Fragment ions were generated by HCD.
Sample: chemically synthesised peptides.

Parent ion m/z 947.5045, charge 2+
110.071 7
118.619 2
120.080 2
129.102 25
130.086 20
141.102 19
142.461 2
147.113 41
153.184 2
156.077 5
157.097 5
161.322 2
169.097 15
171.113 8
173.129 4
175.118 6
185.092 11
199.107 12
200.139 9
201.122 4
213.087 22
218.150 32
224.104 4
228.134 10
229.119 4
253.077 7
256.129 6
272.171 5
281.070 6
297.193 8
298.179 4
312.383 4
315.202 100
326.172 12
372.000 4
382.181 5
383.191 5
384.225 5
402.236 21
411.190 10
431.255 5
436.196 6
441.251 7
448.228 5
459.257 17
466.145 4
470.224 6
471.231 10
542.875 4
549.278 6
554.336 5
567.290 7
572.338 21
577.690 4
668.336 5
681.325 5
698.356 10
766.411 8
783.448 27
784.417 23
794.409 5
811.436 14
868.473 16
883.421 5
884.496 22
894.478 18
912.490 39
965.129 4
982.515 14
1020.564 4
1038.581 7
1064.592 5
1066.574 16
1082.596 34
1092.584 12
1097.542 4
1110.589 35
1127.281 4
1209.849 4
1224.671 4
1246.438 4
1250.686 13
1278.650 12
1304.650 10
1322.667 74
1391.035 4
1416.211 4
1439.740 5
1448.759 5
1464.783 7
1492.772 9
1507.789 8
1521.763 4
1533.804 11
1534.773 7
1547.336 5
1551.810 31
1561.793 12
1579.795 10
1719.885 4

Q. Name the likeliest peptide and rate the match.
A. EGQRLNLTPTPDLGSPAK
ID confidence: 99%
Next best: none in contention

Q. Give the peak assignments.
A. 129.10 y1-H2O, 130.09 y1-NH3, 141.10 int(PA-CO), 147.11 y1, 157.10 int(SP-CO), 169.10 int(PA), 171.11 int(LG), 185.09 int(SP), 199.11 int(TP), 200.14 y2-H2O, 201.12 y2-NH3, 213.09 int(PD), 218.15 y2, 228.13 int(LN), 229.12 int(DL), 256.13 int(SPA), 297.19 y3-H2O, 298.18 y3-NH3, 315.20 y3, 326.17 int(PDL), 383.19 int(PDLG), 384.23 y4-H2O, 402.24 y4, 411.19 int(PTPD), 441.25 y5-H2O, 459.26 y5, 470.22 int(PDLGS), 471.23 b4, 567.29 b5-NH3, 572.34 y6, 681.33 b6-NH3, 698.36 b6, 766.41 y8-H2O, 783.45 a7, 784.42 y8, 794.41 b7-NH3, 811.44 b7, 884.50 a8, 894.48 b8-H2O, 912.49 b8, 982.52 y10, 1082.60 a10, 1092.58 b10-H2O, 1110.59 b10, 1304.65 b12-H2O, 1322.67 b12, 1464.78 a14, 1492.77 b14, 1551.81 a15, 1561.79 b15-H2O, 1579.80 b15

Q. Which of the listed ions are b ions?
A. b4, b6, b7, b8, b10, b12, b14 and b15.

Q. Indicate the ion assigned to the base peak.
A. mz=315.202; ion=y3; description=the last 3 residues (PAK), charge 1+